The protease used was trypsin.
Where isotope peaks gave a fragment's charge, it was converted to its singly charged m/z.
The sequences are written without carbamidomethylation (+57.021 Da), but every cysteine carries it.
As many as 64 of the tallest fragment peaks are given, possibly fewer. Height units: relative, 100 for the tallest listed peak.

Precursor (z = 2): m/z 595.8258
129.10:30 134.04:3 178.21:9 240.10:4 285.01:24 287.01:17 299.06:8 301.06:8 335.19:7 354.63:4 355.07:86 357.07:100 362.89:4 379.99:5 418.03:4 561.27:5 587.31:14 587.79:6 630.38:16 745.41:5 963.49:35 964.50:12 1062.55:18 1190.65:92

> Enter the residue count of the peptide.
Residue count: 11.

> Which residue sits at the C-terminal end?
Lysine (K).

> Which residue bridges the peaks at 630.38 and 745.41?
Between the peaks lies a gap of 115.03, matching aspartate (D), for which the residue mass is 115.03.

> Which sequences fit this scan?
KVSMDPVVSTK
Probability correct: 0.99
Alternatives: nothing close

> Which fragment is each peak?
335.19 (y3), 630.38 (y6), 745.41 (y7), 963.49 (y9), 1062.55 (y10), 561.27 (b5), 129.10 (y1-H2O), 587.31 (parent-NH3++), 1190.65 (parent)

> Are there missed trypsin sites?
1, after K1.